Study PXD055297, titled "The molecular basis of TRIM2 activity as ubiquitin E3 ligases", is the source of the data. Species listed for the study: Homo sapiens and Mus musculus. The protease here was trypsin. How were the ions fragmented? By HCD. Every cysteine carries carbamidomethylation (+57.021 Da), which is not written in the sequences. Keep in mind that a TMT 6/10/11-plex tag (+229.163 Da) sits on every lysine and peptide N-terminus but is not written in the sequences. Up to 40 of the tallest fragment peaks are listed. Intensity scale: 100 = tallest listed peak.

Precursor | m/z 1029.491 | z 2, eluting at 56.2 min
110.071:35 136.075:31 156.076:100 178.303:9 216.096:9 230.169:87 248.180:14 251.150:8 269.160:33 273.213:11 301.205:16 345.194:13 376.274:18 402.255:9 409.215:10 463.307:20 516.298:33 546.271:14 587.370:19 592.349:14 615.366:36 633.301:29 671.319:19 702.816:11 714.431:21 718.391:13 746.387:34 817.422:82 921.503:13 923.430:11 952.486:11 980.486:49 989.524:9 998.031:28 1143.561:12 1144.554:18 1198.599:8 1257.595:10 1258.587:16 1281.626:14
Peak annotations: [(156.076, "y1 +H"), (269.160, "y2 +I"), (345.194, "b1 +D"), (546.271, "b3 +SN"), (633.301, "b4 +S"), (746.387, "b5 +L"), (817.422, "b6 +A"), (980.486, "b7 +Y"), (1257.595, "b9 +YN"), (251.150, "y2-18"), (718.391, "a5"), (952.486, "a7"), (216.096, "internal-ASG"), (110.071, "imm. H"), (136.075, "imm. Y"), (230.169, "intact tag")]
Peptide: DSNSLAYYNM(+15.99)ASGAVIH
P(correct): 0.99
Mods: oxidation on M10; Chemical formula: C86[13C]4H137N22[15N]O30S; Share of listed intensity explained: 59%; Bonds covered: 9 of 16; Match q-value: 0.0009; Termini: one end was not made by the enzyme; Residues whose order the peaks leave open: S2-N3, Y8-N9, M10-V15